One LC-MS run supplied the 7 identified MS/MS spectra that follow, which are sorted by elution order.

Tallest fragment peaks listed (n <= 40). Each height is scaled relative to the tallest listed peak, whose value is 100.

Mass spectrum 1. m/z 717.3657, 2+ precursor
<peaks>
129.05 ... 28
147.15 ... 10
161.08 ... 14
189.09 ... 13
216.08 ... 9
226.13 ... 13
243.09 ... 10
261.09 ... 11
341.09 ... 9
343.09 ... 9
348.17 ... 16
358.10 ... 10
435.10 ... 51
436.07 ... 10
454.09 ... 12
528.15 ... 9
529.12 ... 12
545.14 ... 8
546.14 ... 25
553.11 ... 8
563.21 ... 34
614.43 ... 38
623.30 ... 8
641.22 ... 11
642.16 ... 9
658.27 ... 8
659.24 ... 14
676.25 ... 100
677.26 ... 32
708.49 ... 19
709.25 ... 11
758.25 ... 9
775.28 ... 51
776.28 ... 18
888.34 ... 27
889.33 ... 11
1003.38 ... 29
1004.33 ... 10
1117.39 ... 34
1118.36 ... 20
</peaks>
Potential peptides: {"TSQNDLVLQSSNK": 0.99}
Theoretical neutral mass: 1432.7158 Da
Explained intensity: 88%
Backbone bonds with an ion: 11 of 12
Peak labels: y1 = 147.15, y2 = 261.09, y3 = 348.17, y4 = 435.10, y5 = 563.21, y6 = 676.25, y7 = 775.28, y8 = 888.34, y9 = 1003.38, y10 = 1117.39, y11 2+ = 623.30, b2 = 189.09, b5 = 546.14, b6 = 659.24, b7 = 758.25, y1-H2O = 129.05, y2-H2O = 243.09, y5-H2O = 545.14, y6-H2O = 658.27, y11-H2O 2+ = 614.43, b5-H2O = 528.15, b5-NH3 = 529.12, b6-H2O = 641.22, a2 = 161.08, parent-H2O 2+ = 708.49, y4 isotope = 436.07, y6 isotope = 677.26, y7 isotope = 776.28, y8 isotope = 889.33, y9 isotope = 1004.33, y10 isotope = 1118.36

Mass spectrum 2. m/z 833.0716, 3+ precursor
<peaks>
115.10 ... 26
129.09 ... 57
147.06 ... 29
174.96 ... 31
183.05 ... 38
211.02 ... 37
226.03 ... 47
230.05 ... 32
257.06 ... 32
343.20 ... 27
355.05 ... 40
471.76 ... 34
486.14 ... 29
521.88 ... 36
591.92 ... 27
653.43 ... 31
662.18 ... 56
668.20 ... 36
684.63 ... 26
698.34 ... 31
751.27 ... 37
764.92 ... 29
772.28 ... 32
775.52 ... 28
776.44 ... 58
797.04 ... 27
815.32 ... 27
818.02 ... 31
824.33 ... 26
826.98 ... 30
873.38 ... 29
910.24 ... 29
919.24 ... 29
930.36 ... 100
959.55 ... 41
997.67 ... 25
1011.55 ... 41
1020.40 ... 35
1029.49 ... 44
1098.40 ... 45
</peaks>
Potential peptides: {"TQQQSIQQMTPQSTTSSNNFLK": 0.90}
Theoretical neutral mass: 2496.1915 Da
Explained intensity: 26%
Backbone bonds with an ion: 7 of 21
Peak labels: y1 = 147.06, y8 = 910.24, y9 = 1011.55, y10 = 1098.40, y12 2+ = 662.18, b2 = 230.05, b4 = 486.14, y1-H2O = 129.09, y18-H2O 2+ = 997.67, parent-H2O 3+ = 826.98

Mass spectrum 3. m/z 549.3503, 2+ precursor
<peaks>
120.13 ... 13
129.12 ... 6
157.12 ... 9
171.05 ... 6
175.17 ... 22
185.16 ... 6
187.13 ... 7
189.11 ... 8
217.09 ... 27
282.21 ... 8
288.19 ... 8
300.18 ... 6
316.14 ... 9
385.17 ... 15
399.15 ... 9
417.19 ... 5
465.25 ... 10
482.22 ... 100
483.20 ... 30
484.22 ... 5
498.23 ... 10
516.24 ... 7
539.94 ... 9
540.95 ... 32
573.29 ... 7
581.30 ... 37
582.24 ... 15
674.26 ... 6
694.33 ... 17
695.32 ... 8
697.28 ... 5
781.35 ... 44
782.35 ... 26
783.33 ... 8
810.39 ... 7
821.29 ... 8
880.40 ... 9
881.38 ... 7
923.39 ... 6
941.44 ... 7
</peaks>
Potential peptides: {"RQLIWLLR": 0.90}
Theoretical neutral mass: 1096.6869 Da
Explained intensity: 11%
Backbone bonds with an ion: 4 of 7
Peak labels: y1 = 175.17, y2 = 288.19, y7 = 941.44, b5 = 697.28, b6 = 810.39, y1-H2O = 157.12, a1 = 129.12

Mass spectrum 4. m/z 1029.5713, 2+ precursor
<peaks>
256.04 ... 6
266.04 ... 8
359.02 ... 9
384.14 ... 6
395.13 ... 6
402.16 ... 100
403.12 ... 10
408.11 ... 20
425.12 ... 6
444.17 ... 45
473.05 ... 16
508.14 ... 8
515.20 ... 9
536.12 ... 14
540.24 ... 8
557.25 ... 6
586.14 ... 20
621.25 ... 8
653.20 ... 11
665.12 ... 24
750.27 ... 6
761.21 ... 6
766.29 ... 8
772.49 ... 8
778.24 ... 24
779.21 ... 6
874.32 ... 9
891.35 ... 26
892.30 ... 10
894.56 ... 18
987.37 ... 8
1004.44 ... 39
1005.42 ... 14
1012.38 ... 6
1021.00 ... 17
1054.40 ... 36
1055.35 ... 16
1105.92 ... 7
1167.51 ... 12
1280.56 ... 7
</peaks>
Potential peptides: {"NGVHQEIILPLSNQIPGTK": 0.99}
Theoretical neutral mass: 2057.1269 Da
Explained intensity: 70%
Backbone bonds with an ion: 9 of 18
Peak labels: y4 = 402.16, y5 = 515.20, y10 = 1054.40, y11 = 1167.51, y12 = 1280.56, y16 2+ = 894.56, b4 = 408.11, b5 = 536.12, b6 = 665.12, b7 = 778.24, b8 = 891.35, b9 = 1004.44, b14 2+ = 772.49, y4-H2O = 384.14, b7-NH3 = 761.21, b8-NH3 = 874.32, b9-NH3 = 987.37, a5 = 508.14, a7 = 750.27, y4 isotope = 403.12, b7 isotope = 779.21, b8 isotope = 892.30, b9 isotope = 1005.42, y10 isotope = 1055.35

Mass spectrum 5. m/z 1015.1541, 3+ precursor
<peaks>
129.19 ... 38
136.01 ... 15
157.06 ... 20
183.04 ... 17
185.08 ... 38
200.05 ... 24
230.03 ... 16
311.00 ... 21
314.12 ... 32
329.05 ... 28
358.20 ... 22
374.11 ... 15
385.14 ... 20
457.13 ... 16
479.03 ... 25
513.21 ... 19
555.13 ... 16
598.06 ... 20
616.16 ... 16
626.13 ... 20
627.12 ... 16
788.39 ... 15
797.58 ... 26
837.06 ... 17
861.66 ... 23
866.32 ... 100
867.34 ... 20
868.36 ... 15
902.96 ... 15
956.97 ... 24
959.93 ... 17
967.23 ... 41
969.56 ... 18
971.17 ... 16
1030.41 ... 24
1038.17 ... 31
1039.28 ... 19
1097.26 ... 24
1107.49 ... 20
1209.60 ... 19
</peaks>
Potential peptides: {"ALEAQLMSDFDTKPISEEATPSTAATYR": 0.90}
Theoretical neutral mass: 3042.4492 Da
Explained intensity: 49%
Backbone bonds with an ion: 10 of 27
Peak labels: y8 = 866.32, y9 = 967.23, y15 2+ = 797.58, y16 2+ = 861.66, y18 2+ = 969.56, y22 2+ = 1209.60, b2 = 185.08, b3 = 314.12, b4 = 385.14, b5 = 513.21, b6 = 626.13, y15-H2O 2+ = 788.39, y17-H2O 2+ = 902.96, a2 or y1-H2O = 157.06, b19-NH3 2+ or b19-H2O 2+ = 1030.41, immonium Y = 136.01, y8 isotope = 867.34

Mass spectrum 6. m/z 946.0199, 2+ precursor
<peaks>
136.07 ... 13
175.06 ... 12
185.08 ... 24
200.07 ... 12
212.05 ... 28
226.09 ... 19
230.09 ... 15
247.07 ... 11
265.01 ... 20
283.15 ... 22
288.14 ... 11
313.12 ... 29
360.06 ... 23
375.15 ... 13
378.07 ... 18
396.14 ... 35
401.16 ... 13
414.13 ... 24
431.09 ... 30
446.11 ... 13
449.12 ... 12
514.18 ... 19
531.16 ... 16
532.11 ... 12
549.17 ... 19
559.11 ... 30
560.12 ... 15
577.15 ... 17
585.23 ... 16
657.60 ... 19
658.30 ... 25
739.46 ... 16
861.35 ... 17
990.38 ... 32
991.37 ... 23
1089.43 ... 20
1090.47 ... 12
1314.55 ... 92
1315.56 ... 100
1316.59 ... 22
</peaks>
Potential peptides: {"LAQTYPQVEFEALLIR": 0.99}
Theoretical neutral mass: 1890.0251 Da
Explained intensity: 50%
Backbone bonds with an ion: 12 of 15
Peak labels: y1 = 175.06, y2 = 288.14, y3 = 401.16, y4 = 514.18, y5 = 585.23, y7 = 861.35, y8 = 990.38, y9 = 1089.43, y11 = 1314.55, y12 2+ = 739.46, b2 = 185.08, b3 = 313.12, b4 = 414.13, b5 = 577.15, b4-H2O = 396.14, b5-H2O = 559.11, a5 = 549.17, y8 isotope = 991.37, y9 isotope = 1090.47

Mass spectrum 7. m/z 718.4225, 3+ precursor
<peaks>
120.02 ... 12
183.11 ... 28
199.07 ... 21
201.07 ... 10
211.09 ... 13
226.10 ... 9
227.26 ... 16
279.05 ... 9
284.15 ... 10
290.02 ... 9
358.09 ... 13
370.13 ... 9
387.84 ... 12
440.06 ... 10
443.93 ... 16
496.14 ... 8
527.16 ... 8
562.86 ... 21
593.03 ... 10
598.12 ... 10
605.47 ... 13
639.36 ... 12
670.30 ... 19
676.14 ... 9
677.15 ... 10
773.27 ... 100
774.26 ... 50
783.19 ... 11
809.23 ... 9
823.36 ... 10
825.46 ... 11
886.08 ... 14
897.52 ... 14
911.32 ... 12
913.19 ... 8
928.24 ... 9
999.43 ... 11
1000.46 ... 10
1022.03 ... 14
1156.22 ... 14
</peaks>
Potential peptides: {"LIGLC(+57.02)LLQNELLPLFLQR": 0.99}
Theoretical neutral mass: 2152.2442 Da
Explained intensity: 44%
Backbone bonds with an ion: 8 of 17
Peak labels: y5 = 676.14, y6 = 773.27, y7 2+ = 443.93, y8 = 999.43, b3 = 284.15, b6 = 670.30, b7 = 783.19, b8 = 911.32, a2 or b4 2+ = 199.07, immonium F = 120.02, y6 isotope = 774.26

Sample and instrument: Organisms in this study: Drosophila melanogaster and Homo sapiens. The study identifies INTS13 germline variants in families with an oral-facial-digital ciliopathy and tests how they affect Integrator complex assembly. These runs are affinity pull-downs from nuclear extracts of S2 cells expressing tagged wild-type INTS13, the two patient-derived INTS13 variants, or INTS15, compared with control pull-downs, to identify co-purifying Integrator subunits. Sample details: strain: S2. Enzyme used for proteolysis: trypsin. Tandem mass spectra were obtained on Orbitrap Fusion. Expect fragment mass errors of up to 0.5 m/z.